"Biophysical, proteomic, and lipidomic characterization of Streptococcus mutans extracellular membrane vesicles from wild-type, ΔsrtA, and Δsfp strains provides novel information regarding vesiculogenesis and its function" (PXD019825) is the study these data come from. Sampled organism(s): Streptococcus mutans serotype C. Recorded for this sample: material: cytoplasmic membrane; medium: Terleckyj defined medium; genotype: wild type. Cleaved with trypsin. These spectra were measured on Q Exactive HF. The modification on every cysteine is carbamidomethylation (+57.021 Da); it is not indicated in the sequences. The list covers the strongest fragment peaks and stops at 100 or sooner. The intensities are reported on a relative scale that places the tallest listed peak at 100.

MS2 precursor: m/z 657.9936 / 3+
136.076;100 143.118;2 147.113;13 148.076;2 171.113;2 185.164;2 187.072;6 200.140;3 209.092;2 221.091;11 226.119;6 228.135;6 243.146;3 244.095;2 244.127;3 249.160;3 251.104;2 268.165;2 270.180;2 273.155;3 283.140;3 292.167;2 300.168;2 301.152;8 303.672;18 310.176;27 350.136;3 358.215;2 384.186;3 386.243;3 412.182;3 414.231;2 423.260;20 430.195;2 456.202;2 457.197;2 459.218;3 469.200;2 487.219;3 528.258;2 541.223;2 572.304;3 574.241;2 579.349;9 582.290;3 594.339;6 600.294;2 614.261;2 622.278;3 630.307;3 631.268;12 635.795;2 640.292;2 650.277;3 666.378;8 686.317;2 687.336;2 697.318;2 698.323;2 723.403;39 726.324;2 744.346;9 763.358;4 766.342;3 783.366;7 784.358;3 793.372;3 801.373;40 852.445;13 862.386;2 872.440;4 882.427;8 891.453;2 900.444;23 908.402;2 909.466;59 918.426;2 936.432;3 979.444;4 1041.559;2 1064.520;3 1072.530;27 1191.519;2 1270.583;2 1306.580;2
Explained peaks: 136.076 -> imm. Y; 909.466 -> y9; 801.373 -> b8; 723.403 -> y7; 1072.530 -> y10; 310.176 -> y2; 900.444 -> b9; 423.260 -> y3; 147.113 -> y1; 852.445 -> y8; 631.268 -> b6; 221.091 -> internal YG; 579.349 -> y5; 744.346 -> b7; 882.427 -> b9-H2O; 301.152 -> internal GSGV; 666.378 -> y6; 783.366 -> b8-H2O; 226.119 -> b2-NH3; 228.135 -> internal GLG; 187.072 -> internal GE; 243.146 -> b2; 350.136 -> internal YGE; 459.218 -> b4; 244.127 -> internal SGV; 171.113 -> internal GL; 270.180 -> internal LGV; 143.118 -> internal GL-CO; 244.095 -> internal GEG; 574.241 -> b5; 292.167 -> y2-H2O; 1306.580 -> b13; 697.318 -> b14++; 891.453 -> y9-H2O; 528.258 -> y10-NH3++
Candidate: NKSEDGLGVYGEGSGVIYK
Conf.: confident
Close rivals: none in contention
Error: +0.2 ppm | Organism: Streptococcus mutans | Observed mass: 1970.959 Da | Residues whose order the peaks leave open: N1-K2, S3-E4, G15-V16